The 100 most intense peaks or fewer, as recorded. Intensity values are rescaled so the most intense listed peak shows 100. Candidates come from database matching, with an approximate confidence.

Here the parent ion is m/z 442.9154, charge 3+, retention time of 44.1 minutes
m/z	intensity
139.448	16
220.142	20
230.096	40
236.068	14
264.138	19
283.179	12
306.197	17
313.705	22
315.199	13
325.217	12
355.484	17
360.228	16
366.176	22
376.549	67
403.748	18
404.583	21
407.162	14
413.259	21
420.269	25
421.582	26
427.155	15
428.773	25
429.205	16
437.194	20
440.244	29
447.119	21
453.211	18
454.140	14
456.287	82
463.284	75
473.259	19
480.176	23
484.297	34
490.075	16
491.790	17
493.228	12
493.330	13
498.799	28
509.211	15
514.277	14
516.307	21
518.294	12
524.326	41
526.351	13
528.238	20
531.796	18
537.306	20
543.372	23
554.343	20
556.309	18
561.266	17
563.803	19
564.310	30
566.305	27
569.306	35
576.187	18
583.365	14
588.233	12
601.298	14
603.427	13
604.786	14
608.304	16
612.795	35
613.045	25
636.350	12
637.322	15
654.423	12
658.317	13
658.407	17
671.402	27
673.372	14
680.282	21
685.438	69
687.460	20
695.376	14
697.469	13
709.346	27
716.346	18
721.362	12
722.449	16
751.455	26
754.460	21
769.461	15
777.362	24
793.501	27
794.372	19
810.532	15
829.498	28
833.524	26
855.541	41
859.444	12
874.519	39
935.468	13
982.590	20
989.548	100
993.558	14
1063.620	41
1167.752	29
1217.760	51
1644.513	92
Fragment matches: 413.259 = y3-NH3; 453.211 = b4; 526.351 = y4-NH3; 543.372 = y4; 563.803 = y9^2; 637.322 = b6; 673.372 = y5-NH3; 874.519 = y7; 989.548 = y8
ID: SLHDAIM[+15.9949]IVRR
Certainty: probable
Close rivals: nothing close
Modifications: oxidation on M7
Molecular formula: C56H99N19O16S
Calculated monoisotopic mass: 1325.7238 Da
Error: +0.4 ppm
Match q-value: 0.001
Source protein: T-complex protein 1 subunit eta (CCT7, Q99832)
Residues: 388-398
Species: Homo sapiens
Observed mass: 1325.724 Da

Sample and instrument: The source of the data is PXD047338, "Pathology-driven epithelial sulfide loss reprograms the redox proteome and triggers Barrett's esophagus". The biological material was derived from Homo sapiens. Recorded for this sample: material: esophageal biopsy. The protease here was trypsin. The mass spectrometer was timsTOF Pro 2.